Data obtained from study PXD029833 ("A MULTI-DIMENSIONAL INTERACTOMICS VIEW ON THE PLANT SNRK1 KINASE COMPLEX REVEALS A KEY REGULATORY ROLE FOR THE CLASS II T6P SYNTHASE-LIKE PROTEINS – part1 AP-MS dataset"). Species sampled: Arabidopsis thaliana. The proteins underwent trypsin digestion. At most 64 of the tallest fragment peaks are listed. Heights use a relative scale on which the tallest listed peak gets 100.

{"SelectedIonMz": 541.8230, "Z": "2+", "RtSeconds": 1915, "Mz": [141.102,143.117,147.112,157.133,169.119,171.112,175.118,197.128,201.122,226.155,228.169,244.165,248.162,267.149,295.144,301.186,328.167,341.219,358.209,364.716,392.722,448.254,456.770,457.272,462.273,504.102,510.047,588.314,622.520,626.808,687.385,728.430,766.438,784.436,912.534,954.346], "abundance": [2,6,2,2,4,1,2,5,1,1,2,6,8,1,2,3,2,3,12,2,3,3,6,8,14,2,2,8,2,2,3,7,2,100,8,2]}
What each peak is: y(1) = 147.112, y(2) = 244.165, y(3) = 301.186, y(4) = 358.209, y(5) = 457.272, y(6) = 588.314, y(7) = 687.385, y(8) = 784.436, y(8)^2 = 392.722, y(9) = 912.534, y(9)^2 = 456.770, b(2) = 171.112, y(2)-H2O = 226.155, y(9)-NH3^2 = 448.254, a(2) = 143.117, internal PV = 197.128, internal VK = 228.169, internal PVM = 328.167
Likeliest peptide: AVKPVMVGGPK, 99%
Modifications: none | Bonds covered: 9 of 10 | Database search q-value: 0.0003 | Residues whose order the peaks leave open: A1-V2